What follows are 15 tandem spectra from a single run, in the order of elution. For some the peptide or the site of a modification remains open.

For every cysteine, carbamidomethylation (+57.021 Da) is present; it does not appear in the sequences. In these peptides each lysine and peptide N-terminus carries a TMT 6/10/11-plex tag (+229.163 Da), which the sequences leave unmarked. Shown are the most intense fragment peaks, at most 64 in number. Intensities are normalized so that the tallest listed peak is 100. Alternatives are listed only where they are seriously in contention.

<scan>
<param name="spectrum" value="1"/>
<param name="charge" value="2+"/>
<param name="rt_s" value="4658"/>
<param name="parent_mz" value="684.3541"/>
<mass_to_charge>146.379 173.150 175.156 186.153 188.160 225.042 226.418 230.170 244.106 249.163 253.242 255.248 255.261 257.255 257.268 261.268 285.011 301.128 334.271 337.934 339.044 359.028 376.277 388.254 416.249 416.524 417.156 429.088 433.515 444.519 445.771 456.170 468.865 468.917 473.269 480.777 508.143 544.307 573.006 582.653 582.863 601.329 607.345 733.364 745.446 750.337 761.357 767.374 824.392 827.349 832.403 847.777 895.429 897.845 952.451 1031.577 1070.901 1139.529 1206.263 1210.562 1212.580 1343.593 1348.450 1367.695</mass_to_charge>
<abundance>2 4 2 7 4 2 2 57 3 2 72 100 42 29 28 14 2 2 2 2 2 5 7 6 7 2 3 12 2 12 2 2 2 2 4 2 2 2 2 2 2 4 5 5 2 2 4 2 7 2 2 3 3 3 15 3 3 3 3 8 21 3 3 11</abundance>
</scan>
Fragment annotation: 230.170 is cleaved tag | 376.277 is y1+ | 388.254 is a1+ | 416.249 is b1+ | 473.269 is b2+ | 544.307 is b3+ | 601.329 is b4+ | 607.345 is y3+ | 733.364 is a5+ | 750.337 is y4-NH3+ | 761.357 is b5+ | 767.374 is y4+ | 824.392 is y5+ | 832.403 is b6+ | 895.429 is y6+ | 952.451 is y7+ | 1367.695 is precursor+
First choice: WGAGCACK (fairly high)
Calculated mass: 1366.6892 Da
Backbone bonds with an ion: 7 of 7

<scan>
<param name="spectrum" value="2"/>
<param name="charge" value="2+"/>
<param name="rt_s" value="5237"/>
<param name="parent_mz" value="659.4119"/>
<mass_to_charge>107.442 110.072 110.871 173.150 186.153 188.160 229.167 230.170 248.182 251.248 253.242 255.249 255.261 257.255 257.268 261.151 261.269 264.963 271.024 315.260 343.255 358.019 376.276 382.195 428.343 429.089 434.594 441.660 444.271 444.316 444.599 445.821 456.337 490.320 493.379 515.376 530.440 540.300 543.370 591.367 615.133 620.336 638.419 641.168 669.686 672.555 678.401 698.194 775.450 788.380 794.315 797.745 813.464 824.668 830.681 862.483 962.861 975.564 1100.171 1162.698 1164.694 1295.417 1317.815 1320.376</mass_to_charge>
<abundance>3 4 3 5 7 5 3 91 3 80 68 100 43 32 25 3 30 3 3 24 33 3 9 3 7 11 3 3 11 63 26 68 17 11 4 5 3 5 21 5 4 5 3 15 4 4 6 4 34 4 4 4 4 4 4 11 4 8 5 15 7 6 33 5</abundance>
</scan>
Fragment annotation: 230.170 is cleaved tag | 315.260 is a1+ | 343.255 is b1+ | 376.276 is y1+ | 428.343 is a2+ | 456.337 is b2+ | 490.320 is y2+ | 515.376 is a3+ | 543.370 is b3+ | 591.367 is y3+ | 678.401 is y4+ | 775.450 is y5+ | 862.483 is y6+ | 975.564 is y7+ | 1317.815 is precursor+
First choice: LLSPSTNK (high)
Calculated mass: 1316.8069 Da
Backbone bonds with an ion: 7 of 7

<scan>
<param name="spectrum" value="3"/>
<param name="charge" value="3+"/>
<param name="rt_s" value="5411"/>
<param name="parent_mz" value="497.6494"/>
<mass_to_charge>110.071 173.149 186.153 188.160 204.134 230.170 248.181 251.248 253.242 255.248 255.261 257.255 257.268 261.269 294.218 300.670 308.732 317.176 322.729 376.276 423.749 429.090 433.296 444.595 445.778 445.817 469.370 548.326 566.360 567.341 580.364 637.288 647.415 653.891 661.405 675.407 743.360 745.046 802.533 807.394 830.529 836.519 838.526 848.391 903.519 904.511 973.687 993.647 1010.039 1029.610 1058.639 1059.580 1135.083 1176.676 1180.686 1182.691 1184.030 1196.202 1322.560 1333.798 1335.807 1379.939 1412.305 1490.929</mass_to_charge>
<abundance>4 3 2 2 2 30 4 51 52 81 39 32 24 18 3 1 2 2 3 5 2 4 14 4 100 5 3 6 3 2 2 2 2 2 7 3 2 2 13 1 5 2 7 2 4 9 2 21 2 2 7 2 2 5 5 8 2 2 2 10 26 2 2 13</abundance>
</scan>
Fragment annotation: 230.170 is cleaved tag | 294.218 is b1++ | 322.729 is b2++ | 376.276 is y1+ | 433.296 is y2+ | 548.326 is y3+ | 661.405 is y4+ | 802.533 is a3+ | 830.529 is b3+ | 904.511 is y6+ | 1058.639 is b5+ | 1490.929 is precursor+
First choice: KGWLDGK (fairly high)
Calculated mass: 1489.9225 Da
Backbone bonds with an ion: 6 of 6

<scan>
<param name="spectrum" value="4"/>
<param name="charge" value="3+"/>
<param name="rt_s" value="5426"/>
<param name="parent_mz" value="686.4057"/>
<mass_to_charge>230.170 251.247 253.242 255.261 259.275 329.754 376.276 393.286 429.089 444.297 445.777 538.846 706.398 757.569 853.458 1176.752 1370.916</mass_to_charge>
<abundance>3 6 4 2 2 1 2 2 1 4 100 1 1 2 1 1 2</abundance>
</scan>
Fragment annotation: 230.170 is cleaved tag | 376.276 is y1+ | 393.286 is b3++ | 538.846 is b5++ | 706.398 is y4+ | 757.569 is a3+ | 853.458 is y5+
First choice: KVVYQQFTNDK (fairly high)
Calculated mass: 2056.1926 Da
Backbone bonds with an ion: 5 of 10

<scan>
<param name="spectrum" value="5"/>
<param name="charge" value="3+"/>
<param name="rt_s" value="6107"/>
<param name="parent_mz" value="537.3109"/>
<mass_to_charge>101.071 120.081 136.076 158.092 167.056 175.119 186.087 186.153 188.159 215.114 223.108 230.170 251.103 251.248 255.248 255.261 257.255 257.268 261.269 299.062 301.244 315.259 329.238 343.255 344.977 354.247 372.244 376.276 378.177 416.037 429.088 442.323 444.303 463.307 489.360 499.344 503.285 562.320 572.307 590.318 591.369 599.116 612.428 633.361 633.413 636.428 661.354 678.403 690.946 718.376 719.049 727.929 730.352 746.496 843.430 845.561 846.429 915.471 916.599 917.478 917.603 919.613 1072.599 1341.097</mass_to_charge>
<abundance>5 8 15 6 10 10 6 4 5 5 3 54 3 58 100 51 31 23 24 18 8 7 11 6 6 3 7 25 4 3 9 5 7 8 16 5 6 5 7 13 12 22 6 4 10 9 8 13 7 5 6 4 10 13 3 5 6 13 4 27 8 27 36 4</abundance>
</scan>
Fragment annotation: 101.071 is imm Q | 120.081 is imm F | 230.170 is cleaved tag | 372.244 is b2+ | 376.276 is y1+ | 489.360 is y2+ | 503.285 is b3+ | 562.320 is a4+ | 572.307 is b4-H2O+ | 590.318 is b4+ | 633.361 is a5+ | 636.428 is y3+ | 661.354 is b5+ | 718.376 is b6+ | 846.429 is b7+
First choice: AAMSAGQQFIK (fairly high)
Calculated mass: 1608.9063 Da
Backbone bonds with an ion: 9 of 10

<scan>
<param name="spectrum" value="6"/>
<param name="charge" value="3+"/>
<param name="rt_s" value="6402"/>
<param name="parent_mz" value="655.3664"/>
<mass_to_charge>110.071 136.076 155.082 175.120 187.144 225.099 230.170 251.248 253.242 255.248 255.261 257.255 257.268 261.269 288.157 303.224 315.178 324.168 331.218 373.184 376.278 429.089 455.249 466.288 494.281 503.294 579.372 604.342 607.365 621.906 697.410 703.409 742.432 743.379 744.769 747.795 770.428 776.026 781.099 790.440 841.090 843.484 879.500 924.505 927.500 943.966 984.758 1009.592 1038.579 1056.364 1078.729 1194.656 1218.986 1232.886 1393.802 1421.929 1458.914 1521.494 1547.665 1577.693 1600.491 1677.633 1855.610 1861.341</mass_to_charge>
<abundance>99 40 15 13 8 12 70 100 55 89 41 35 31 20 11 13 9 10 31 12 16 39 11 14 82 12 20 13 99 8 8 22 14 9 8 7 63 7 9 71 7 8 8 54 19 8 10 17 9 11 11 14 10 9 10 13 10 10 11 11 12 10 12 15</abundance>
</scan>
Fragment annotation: 110.071 is imm H | 136.076 is imm Y | 155.082 is int. PG | 175.120 is y1+ | 225.099 is int. HS | 230.170 is cleaved tag | 288.157 is int. SVT | 303.224 is a1+ | 315.178 is y3-H2O+ | 324.168 is int. HSV | 331.218 is b1+ | 373.184 is y4-NH3+ | 455.249 is y9-H2O++ | 466.288 is a2+ | 494.281 is b2+ | 503.294 is y5+ | 579.372 is a3+ | 604.342 is y6+ | 607.365 is b3+ | 703.409 is y7+ | 742.432 is a4+ | 770.428 is b4+ | 790.440 is y8+ | 924.505 is b6+ | 927.500 is y9+ | 1194.656 is y12+
First choice: TYIYPGIHSVTIGGTR (high)
Calculated mass: 1963.0730 Da
Backbone bonds with an ion: 11 of 15

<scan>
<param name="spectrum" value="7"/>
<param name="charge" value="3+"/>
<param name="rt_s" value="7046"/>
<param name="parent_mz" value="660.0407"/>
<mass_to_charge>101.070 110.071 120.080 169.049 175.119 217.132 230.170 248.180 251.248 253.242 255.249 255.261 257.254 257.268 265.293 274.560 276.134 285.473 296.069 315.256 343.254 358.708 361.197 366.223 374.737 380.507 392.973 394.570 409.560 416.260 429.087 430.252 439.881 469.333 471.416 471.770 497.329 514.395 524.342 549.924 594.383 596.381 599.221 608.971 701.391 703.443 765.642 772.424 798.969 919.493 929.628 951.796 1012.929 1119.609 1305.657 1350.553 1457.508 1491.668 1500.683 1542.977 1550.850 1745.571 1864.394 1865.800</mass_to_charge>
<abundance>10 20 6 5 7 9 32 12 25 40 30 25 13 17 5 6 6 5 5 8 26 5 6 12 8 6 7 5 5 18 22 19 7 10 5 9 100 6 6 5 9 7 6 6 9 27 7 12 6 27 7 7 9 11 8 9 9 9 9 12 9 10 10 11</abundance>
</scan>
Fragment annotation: 101.070 is imm Q | 110.071 is imm H | 120.080 is imm F | 175.119 is y1+ | 230.170 is cleaved tag | 276.134 is int. FAG | 315.256 is a1+ | 343.254 is b1+ | 366.223 is b5++ | 416.260 is y3+ | 430.252 is b6++ | 469.333 is a3+ | 471.770 is b7-H2O++ | 497.329 is b3+ | 594.383 is b4+ | 701.391 is y6+ | 772.424 is y7+ | 919.493 is y8+ | 1119.609 is y10+
First choice: LPGPHQTVFAGIDQIR (high)
Calculated mass: 1977.0999 Da
Backbone bonds with an ion: 10 of 15

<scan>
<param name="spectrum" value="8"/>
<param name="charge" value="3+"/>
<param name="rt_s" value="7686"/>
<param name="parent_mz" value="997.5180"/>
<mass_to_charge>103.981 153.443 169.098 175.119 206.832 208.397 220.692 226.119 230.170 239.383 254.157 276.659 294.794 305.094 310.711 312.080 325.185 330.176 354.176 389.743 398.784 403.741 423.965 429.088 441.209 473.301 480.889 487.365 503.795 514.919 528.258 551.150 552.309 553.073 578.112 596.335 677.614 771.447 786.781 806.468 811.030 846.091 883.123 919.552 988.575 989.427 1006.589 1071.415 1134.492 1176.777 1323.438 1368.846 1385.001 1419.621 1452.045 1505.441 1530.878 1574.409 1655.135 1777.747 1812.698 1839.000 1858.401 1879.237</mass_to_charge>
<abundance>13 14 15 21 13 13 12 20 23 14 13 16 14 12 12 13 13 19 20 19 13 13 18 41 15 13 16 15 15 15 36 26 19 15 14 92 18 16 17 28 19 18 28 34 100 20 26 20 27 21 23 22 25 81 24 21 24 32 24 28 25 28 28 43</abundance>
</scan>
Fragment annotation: 175.119 is y1+ | 226.119 is int. PAG | 230.170 is cleaved tag | 354.176 is int. PAGQ | 403.741 is b5++ | 503.795 is b7++ | 528.258 is y4-NH3+ | 596.335 is b3+ | 806.468 is b5+ | 919.552 is b6+ | 988.575 is b7-H2O+ | 1006.589 is b7+ | 1134.492 is y10+ | 1419.621 is y13+ | 1839.000 is b16-H2O+
First choice: QHTPILSPAGQVIGEVTSGCPSPCLR (fairly high)
Calculated mass: 2989.5317 Da
Backbone bonds with an ion: 7 of 25

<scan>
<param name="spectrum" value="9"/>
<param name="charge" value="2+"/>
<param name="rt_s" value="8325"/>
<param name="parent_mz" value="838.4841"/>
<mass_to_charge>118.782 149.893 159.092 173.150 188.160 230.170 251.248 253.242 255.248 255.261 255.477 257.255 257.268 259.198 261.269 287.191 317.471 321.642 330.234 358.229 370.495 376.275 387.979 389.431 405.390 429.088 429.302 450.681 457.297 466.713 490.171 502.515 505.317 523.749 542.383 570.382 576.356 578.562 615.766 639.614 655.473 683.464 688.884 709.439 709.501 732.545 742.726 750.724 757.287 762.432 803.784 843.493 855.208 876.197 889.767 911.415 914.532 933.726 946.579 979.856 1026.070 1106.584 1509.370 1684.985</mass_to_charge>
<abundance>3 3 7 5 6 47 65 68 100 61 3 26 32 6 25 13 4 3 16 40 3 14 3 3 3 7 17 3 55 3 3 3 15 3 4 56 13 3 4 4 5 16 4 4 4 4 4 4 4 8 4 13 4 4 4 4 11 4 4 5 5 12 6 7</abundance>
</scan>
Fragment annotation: 159.092 is imm W | 230.170 is cleaved tag | 259.198 is a1+ | 287.191 is b1+ | 330.234 is a2+ | 358.229 is b2+ | 376.275 is y1+ | 429.302 is a3+ | 457.297 is b3+ | 505.317 is y2+ | 542.383 is a4+ | 570.382 is b4+ | 576.356 is y3+ | 655.473 is a5+ | 683.464 is b5+ | 762.432 is y4+ | 843.493 is b6+ | 914.532 is b7+ | 1106.584 is y7+
First choice: GAVLICAWAEK (high)
Calculated mass: 1674.9533 Da
Backbone bonds with an ion: 10 of 10

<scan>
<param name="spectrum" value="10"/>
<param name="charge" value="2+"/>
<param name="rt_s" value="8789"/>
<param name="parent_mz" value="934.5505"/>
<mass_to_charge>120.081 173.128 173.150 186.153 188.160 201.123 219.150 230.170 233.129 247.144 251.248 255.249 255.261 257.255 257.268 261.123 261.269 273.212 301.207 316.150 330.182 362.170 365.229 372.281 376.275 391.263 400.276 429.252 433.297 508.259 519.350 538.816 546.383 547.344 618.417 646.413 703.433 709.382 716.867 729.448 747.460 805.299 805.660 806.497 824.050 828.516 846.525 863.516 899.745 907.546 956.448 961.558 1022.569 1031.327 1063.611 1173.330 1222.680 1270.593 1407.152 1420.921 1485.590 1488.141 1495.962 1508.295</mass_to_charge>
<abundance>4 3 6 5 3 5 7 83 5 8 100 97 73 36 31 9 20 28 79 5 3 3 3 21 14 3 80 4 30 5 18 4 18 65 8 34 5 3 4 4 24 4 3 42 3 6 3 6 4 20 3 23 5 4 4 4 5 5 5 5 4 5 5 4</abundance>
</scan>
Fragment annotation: 120.081 is imm F | 173.128 is int. VT-CO | 201.123 is int. VT | 219.150 is int. VF-CO | 230.170 is cleaved tag | 233.129 is int. PY-CO | 247.144 is int. VF | 261.123 is int. PY | 273.212 is a1+ | 301.207 is b1+ | 316.150 is int. TVD | 362.170 is int. TPY | 372.281 is a2+ | 376.275 is y1+ | 400.276 is b2+ | 433.297 is y2+ | 519.350 is a3+ | 546.383 is y3+ | 547.344 is b3+ | 618.417 is a4+ | 646.413 is b4+ | 729.448 is b5-H2O+ | 747.460 is b5+ | 806.497 is y5+ | 828.516 is b6-H2O+ | 846.525 is b6+ | 907.546 is y6+ | 961.558 is b7+ | 1022.569 is y7+ | 1222.680 is y9+
First choice: AVFVTVDTPYLGK (high)
Calculated mass: 1867.0861 Da
Backbone bonds with an ion: 11 of 12

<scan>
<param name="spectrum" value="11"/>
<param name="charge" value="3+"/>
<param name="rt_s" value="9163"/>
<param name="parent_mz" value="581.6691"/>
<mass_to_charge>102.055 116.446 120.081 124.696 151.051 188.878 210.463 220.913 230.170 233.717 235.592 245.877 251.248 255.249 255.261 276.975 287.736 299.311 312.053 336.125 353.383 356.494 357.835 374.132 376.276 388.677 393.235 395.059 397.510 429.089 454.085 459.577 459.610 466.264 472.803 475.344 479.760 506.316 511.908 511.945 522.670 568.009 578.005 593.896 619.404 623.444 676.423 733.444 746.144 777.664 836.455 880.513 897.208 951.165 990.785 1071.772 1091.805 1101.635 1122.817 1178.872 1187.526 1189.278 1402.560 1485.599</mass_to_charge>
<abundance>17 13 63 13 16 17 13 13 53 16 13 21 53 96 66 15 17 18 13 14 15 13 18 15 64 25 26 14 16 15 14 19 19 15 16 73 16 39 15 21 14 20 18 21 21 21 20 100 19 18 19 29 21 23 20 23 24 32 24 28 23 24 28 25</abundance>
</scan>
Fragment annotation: 102.055 is imm E | 120.081 is imm F | 230.170 is cleaved tag | 376.276 is y1+ | 393.235 is b1+ | 475.344 is y2+ | 506.316 is b2+ | 619.404 is b3+ | 676.423 is b4+ | 733.444 is b5+ | 880.513 is b6+
First choice: YLLGGFECVVK (high)
Calculated mass: 1741.9843 Da
Backbone bonds with an ion: 8 of 10

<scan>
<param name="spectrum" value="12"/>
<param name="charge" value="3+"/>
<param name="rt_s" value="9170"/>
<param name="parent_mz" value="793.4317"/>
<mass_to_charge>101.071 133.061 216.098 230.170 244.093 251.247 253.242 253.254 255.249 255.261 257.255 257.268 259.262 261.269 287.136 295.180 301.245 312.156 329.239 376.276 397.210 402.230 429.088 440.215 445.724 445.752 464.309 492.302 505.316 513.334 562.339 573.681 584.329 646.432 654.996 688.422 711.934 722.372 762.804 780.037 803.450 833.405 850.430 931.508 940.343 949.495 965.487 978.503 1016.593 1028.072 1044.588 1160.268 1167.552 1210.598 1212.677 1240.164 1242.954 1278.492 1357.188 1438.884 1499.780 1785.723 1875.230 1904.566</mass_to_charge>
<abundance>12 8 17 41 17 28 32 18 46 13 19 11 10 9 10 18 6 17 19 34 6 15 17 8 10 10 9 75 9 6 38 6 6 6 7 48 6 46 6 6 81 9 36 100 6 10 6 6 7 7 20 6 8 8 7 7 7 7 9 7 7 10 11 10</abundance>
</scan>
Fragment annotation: 101.071 is imm Q | 216.098 is int. SQ | 230.170 is cleaved tag | 244.093 is int. DQ | 287.136 is int. SQA | 301.245 is a1+ | 312.156 is int. PVD | 329.239 is b1+ | 376.276 is y1+ | 440.215 is int. PVDQ | 464.309 is a2+ | 492.302 is b2+ | 505.316 is y2+ | 562.339 is y3+ | 688.422 is b4+ | 722.372 is y4+ | 803.450 is b5+ | 833.405 is y5-NH3+ | 850.430 is y5+ | 931.508 is b6+ | 949.495 is y6+ | 1016.593 is a7+ | 1044.588 is b7+ | 1212.677 is b9-H2O+
First choice: VYPVDQLVSQAVQCGEK (high)
Calculated mass: 2377.2717 Da
Backbone bonds with an ion: 12 of 16

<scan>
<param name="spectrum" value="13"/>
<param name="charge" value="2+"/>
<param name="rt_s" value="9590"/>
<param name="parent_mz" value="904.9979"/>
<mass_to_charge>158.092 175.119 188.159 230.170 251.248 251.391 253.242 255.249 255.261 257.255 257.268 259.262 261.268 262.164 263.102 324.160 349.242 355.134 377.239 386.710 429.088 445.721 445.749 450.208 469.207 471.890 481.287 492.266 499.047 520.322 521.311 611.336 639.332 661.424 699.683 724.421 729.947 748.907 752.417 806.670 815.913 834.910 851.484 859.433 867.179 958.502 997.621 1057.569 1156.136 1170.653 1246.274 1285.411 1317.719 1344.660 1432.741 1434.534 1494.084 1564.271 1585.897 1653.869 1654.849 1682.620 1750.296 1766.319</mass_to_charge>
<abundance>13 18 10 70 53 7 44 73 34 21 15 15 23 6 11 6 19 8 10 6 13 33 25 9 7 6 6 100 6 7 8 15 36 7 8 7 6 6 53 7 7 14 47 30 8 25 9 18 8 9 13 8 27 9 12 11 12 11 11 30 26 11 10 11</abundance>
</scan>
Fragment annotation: 158.092 is y1-NH3+ | 175.119 is y1+ | 230.170 is cleaved tag | 349.242 is a1+ | 377.239 is b1+ | 492.266 is b2+ | 611.336 is a3+ | 639.332 is b3+ | 724.421 is a4+ | 752.417 is b4+ | 851.484 is b5+ | 859.433 is y11+ | 958.502 is y12+ | 1057.569 is y13+ | 1170.653 is y14+ | 1317.719 is y15+ | 1432.741 is y16+
First choice: FDFLVVGGGSGGLAGAR (fairly high)
Calculated mass: 1807.9784 Da
Backbone bonds with an ion: 7 of 16

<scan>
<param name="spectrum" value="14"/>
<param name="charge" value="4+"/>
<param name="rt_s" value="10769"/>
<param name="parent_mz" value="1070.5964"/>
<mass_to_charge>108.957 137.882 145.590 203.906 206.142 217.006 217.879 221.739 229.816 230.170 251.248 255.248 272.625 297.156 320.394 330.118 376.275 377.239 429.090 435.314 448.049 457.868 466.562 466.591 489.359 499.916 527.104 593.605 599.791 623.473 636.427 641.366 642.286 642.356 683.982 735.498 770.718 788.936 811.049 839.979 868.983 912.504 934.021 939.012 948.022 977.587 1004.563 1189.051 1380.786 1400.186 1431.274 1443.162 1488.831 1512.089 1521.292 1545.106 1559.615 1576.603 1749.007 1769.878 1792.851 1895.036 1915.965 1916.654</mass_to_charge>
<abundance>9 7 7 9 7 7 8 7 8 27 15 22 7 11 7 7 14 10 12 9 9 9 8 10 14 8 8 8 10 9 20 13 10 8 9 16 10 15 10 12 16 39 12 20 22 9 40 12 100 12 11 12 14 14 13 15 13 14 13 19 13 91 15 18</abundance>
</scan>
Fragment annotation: 230.170 is cleaved tag | 297.156 is int. PAQ | 376.275 is y1+ | 377.239 is b1+ | 489.359 is y2+ | 636.427 is y3+ | 641.366 is b7++ | 735.498 is y4+ | 868.983 is b12++ | 912.504 is b13++ | 939.012 is b14-H2O++ | 948.022 is b14++ | 977.587 is y7+ | 1004.563 is b15++ | 1380.786 is b8+ | 1488.831 is y12+ | 1895.036 is b14+
First choice: FAAEEFKVPSATSAIITNDGIGINPAQTAGNVFLK (fairly high)
Calculated mass: 4278.3509 Da
Backbone bonds with an ion: 13 of 34

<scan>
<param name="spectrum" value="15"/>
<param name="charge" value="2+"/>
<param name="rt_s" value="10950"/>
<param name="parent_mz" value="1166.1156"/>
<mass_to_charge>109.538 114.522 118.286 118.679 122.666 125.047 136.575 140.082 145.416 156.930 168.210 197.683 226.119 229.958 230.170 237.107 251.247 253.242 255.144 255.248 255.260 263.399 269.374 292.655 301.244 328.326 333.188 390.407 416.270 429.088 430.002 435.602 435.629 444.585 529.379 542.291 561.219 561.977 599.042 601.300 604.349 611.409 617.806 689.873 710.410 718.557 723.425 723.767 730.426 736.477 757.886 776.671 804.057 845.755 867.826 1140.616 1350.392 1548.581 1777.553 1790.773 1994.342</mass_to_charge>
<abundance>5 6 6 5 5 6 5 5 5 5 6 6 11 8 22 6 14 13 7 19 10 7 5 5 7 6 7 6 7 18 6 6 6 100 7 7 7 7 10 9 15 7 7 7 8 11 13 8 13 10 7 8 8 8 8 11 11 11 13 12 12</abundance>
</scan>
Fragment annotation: 230.170 is cleaved tag | 255.144 is y2-NH3+ | 301.244 is a1+ | 416.270 is b2+ | 604.349 is b4+ | 730.426 is y6+
First choice: VSTSFIPQYYADLFPTPR (low)

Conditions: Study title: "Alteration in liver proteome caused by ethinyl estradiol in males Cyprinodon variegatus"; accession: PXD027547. organism=Cyprinodon variegatus. Sample details: run type: fraction series; material: liver; sex: male; TMT mix: 5 ethinyl estradiol 100 ng/L pools and 5 solvent control (DMSO) pools; time: 7 days exposure. Digestion was done with trypsin. Mass spectrometer used: LTQ Orbitrap Elite.